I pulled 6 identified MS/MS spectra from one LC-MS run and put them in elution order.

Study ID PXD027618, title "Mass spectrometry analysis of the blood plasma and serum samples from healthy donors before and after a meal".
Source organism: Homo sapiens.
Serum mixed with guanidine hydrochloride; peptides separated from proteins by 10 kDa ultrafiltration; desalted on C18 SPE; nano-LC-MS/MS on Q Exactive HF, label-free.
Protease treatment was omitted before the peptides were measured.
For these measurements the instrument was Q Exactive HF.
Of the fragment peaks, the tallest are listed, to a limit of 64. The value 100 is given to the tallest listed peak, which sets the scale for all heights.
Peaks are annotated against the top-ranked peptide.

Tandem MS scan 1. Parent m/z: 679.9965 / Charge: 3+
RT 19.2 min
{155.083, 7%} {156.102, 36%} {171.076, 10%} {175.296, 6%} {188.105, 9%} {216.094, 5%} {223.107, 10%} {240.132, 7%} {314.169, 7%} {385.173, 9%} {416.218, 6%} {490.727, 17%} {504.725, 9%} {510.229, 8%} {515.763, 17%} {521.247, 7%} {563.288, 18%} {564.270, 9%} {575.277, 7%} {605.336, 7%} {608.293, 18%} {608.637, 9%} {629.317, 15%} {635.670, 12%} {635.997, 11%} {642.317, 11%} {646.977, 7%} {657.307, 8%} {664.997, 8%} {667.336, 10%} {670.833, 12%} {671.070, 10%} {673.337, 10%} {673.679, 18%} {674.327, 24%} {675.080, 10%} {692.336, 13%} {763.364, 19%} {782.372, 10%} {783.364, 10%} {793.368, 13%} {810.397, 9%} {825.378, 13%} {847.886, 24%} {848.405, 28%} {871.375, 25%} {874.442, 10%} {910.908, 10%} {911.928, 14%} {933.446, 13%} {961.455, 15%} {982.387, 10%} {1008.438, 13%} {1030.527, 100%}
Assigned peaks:
416.218 → y4
563.288 → y5 +F
692.336 → y6 +E
763.364 → y7 +A
1030.527 → y10 +PGI
515.763 → y10++
783.364 → y15++
847.886 → y16++ +E
911.928 → y17++ +K
608.293 → y17+++
216.094 → b2 +NT
871.375 → b8
1008.438 → b9 +H
504.725 → b9++
575.277 → y11-H2O++
188.105 → a2
674.327 → precursor-NH3+++
314.169 → IAE internal
Peptide: NTKESSSHHPGIAEFPSRG
Chance of being right: 99%

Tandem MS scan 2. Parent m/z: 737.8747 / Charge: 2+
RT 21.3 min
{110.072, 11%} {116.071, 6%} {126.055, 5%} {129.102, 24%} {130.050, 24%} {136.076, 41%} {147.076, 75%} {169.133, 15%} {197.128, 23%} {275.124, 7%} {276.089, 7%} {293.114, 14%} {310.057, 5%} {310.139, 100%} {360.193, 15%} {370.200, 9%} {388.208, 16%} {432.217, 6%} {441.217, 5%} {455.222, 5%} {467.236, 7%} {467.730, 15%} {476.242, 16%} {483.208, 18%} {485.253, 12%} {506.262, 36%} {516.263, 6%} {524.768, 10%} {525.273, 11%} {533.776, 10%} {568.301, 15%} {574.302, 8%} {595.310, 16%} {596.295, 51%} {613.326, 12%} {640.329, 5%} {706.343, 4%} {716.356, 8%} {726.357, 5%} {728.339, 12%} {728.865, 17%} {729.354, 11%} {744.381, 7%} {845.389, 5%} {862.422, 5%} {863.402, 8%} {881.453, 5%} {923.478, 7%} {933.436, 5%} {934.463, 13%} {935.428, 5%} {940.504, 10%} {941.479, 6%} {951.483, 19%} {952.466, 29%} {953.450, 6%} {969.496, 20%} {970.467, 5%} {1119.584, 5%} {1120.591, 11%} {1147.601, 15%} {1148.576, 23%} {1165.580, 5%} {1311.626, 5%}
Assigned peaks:
147.076 → y1 +Q
310.139 → y2 +Y
506.262 → y4 +PV
862.422 → y8
613.326 → b5
969.496 → b9
485.253 → b9++
533.776 → b10++ +P
130.050 → y1-NH3
293.114 → y2-NH3
845.389 → y8-NH3
483.208 → b4-NH3
595.310 → b5-H2O
596.295 → b5-NH3
441.217 → b8-NH3++
951.483 → b9-H2O
952.466 → b9-NH3
476.242 → b9-H2O++
524.768 → b10-H2O++
1147.601 → b11-H2O
1148.576 → b11-NH3
574.302 → b11-H2O++
1311.626 → b12-NH3
728.865 → precursor-H2O++
729.354 → precursor-NH3++
169.133 → PV-CO internal
197.128 → PV internal
275.124 → HH internal
360.193 → PVY internal
388.208 → HHI internal
110.072 → imm H
136.076 → imm Y
525.273 → b10-H2O++ iso1
Peptide: QPHHIPTSAPVYQ
Chance of being right: 90%

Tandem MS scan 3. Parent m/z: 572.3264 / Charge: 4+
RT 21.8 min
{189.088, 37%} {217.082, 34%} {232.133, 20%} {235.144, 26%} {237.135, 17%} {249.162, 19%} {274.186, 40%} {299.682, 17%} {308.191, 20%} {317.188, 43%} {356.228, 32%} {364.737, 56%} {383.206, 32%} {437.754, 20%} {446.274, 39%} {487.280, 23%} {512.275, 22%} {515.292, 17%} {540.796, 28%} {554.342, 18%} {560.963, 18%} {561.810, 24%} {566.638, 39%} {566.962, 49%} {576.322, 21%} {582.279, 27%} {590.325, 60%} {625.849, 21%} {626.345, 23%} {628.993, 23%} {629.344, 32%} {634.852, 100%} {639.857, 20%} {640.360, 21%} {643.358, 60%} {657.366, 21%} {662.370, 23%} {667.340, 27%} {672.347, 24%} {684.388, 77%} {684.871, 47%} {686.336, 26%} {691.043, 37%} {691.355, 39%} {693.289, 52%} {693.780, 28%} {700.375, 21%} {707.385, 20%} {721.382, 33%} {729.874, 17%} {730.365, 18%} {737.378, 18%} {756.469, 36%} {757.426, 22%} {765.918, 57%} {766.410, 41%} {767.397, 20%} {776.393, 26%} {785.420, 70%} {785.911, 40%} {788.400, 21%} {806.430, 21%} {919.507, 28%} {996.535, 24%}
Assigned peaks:
383.206 → y4
767.397 → y8
996.535 → y10 +TK
634.852 → y13++ +GSK
684.388 → y14++ +V
765.918 → y15++ +Y
487.280 → b4
756.469 → b7 +GVL
919.507 → b8 +Y
625.849 → y13-H2O++
235.144 → b4-H2O++
626.345 → b6-NH3
Peptide: KTKEGVLYVGSKTKEGVVHGVA
Chance of being right: 90%

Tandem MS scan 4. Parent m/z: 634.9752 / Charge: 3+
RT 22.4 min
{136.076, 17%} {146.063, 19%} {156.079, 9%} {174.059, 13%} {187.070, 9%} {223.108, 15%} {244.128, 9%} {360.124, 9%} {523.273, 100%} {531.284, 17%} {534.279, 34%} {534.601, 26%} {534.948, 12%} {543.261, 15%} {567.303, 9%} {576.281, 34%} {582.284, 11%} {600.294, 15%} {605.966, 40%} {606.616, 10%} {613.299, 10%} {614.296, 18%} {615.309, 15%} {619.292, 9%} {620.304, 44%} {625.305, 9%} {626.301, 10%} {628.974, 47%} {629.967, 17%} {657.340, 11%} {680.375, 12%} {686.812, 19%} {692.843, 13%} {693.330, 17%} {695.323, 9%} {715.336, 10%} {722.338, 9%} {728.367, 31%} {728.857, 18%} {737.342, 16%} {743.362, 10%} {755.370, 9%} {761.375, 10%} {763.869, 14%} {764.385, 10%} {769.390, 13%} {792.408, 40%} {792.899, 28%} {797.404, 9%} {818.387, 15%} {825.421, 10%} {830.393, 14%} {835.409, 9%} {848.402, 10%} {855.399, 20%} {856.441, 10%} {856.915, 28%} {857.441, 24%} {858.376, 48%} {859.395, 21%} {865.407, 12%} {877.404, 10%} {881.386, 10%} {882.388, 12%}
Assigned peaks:
531.284 → y5
761.375 → y7 +TE
818.387 → y8 +G
523.273 → y10++ +AR
534.279 → y16+++
174.059 → b1 +[+42.0106]-M
360.124 → b3 +EG
858.376 → b8
543.261 → b10++ +AR
686.812 → b13++ +GTE
737.342 → b14++ +T
743.362 → y7-H2O
657.340 → y12-NH3++
692.843 → y13-NH3++
728.367 → y14-NH3++
792.408 → y16-NH3++
856.441 → y17-H2O++
856.915 → y17-NH3++
613.299 → b12-H2O++
855.399 → b16-NH3++
146.063 → a1
628.974 → precursor-H2O+++
187.070 → EG internal
Peptide: [+42.0106]-MEGAAAREARGTETPRAS
Chance of being right: 90%

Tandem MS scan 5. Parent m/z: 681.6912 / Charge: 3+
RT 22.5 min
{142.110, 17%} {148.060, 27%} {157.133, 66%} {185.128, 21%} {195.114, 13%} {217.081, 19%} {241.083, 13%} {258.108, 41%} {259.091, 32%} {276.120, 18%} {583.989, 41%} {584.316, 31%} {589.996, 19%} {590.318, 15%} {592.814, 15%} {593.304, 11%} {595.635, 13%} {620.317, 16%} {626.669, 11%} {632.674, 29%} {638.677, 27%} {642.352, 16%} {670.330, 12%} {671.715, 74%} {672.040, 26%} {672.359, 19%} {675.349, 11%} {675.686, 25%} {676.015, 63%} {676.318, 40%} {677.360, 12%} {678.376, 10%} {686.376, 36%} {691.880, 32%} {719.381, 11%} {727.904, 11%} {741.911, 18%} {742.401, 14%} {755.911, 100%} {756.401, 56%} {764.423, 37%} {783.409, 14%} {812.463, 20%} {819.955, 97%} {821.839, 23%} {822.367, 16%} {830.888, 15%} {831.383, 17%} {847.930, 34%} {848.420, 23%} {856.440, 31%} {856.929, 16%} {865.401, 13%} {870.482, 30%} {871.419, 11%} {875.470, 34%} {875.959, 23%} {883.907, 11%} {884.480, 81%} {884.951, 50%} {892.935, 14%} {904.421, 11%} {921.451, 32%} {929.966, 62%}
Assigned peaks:
148.060 → y1 +E
276.120 → y2 +Q
856.440 → y15++
929.966 → y16++ +F
620.317 → y16+++
185.128 → b2 +AI
592.814 → b11++
642.352 → b12++ +V
691.880 → b13++ +V
755.911 → b14++ +Q
819.955 → b15++ +K
884.480 → b16++ +E
258.108 → y2-H2O
259.091 → y2-NH3
847.930 → y15-NH3++
921.451 → y16-NH3++
875.470 → b16-H2O++
875.959 → b16-NH3++
157.133 → a2
675.686 → precursor-H2O+++
676.015 → precursor-NH3+++
Peptide: AIFGGARPREEVVQKEQE
Chance of being right: 99%

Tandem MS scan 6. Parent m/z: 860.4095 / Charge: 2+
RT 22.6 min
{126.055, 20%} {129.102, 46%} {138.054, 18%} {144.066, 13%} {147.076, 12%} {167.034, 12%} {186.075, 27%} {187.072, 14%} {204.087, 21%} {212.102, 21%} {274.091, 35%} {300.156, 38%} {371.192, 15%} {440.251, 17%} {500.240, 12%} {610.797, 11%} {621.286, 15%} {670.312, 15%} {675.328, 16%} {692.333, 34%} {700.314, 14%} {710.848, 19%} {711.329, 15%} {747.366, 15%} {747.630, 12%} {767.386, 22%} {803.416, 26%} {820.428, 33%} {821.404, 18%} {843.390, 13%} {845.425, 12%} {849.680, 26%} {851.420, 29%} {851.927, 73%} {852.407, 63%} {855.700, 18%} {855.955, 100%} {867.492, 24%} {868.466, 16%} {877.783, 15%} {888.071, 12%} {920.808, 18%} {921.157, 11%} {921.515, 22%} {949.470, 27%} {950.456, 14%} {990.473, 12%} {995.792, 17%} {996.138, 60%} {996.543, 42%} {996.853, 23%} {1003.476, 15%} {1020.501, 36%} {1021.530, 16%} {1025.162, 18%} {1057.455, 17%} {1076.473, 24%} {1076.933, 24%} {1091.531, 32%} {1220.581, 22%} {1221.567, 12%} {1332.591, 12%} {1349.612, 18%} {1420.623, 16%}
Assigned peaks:
621.286 → y6
692.333 → y7 +A
820.428 → y8 +K
949.470 → y9 +E
1020.501 → y10 +A
1091.531 → y11 +A
1220.581 → y12 +E
610.797 → y12++
1349.612 → y13 +E
675.328 → y13++
710.848 → y14++ +A
767.386 → y15++ +I
187.072 → b2 +GE
300.156 → b3 +I
371.192 → b4 +A
500.240 → b5 +E
700.314 → b7 +EA
803.416 → y8-NH3
1003.476 → y10-NH3
1332.591 → y13-NH3
851.420 → precursor-H2O++
Peptide: GEIAEEAAEKATSRGSN
Chance of being right: 99%